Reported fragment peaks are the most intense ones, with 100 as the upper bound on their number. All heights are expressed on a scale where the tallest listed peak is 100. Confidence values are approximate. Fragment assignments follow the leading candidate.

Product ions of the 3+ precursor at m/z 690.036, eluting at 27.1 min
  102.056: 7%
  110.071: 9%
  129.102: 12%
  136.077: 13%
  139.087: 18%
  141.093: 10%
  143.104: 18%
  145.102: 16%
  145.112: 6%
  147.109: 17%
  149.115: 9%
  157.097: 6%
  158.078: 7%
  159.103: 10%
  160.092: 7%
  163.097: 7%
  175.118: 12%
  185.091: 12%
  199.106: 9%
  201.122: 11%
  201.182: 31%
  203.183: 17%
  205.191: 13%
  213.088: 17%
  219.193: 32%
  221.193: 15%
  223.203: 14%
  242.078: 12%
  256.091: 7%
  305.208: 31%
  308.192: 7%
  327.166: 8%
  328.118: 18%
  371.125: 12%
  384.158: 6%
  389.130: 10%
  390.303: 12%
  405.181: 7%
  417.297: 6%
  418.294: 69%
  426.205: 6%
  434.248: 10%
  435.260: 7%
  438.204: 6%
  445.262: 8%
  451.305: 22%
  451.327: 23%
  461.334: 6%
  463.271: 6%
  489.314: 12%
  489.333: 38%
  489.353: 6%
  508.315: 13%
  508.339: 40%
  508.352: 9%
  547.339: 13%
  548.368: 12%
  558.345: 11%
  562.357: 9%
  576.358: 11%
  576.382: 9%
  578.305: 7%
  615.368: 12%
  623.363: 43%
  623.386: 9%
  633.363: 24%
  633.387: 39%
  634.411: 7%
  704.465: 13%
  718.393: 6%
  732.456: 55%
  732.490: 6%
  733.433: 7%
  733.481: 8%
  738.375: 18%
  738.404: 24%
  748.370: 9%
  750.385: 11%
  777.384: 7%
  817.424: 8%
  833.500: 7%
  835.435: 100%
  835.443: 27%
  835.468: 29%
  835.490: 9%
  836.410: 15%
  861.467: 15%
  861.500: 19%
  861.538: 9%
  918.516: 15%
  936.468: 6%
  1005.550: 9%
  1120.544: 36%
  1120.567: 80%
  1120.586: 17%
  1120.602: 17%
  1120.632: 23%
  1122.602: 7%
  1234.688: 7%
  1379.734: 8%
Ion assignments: 451.327 = y1, 508.339 = y2, 623.363 = y3, 738.404 = y4, 835.443 = y5, 418.294 = b1, 489.333 = b2, 576.358 = b3, 633.387 = b4, 732.456 = b5, 861.500 = b6, 918.516 = b7, 1005.550 = b8, 1120.586 = b9, 817.424 = y5-H2O, 738.375 = y12-NH3^2, 558.345 = b3-H2O, 615.368 = b4-H2O, 390.303 = a1, 461.334 = a2, 548.368 = a3, 833.500 = a6, 389.130 = int EGSD, 102.056 = imm(E)
Peptide matches:
#1 (itraq8)-LASGVEGSDIPDDGK(itraq8) - 99%
Modified residues: an iTRAQ 8-plex tag on the N-terminus and an iTRAQ 8-plex tag on K15
Calculated mass: 2067.0945 Da
Share of listed intensity explained: 33%
Cleavages seen: 14 of 14
Source protein: Serine/threonine-protein kinase OSR1 (OXSR1, A0ABI7WPD7)
Protein's organism: Felis catus
Residues whose order the peaks leave open: none

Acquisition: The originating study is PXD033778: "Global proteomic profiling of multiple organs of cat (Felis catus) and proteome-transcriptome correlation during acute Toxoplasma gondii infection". Sampled organism(s): Felis catus. Experimental condition: time: 7 days post-infection. The protease used was trypsin. Source instrument: TripleTOF 5600.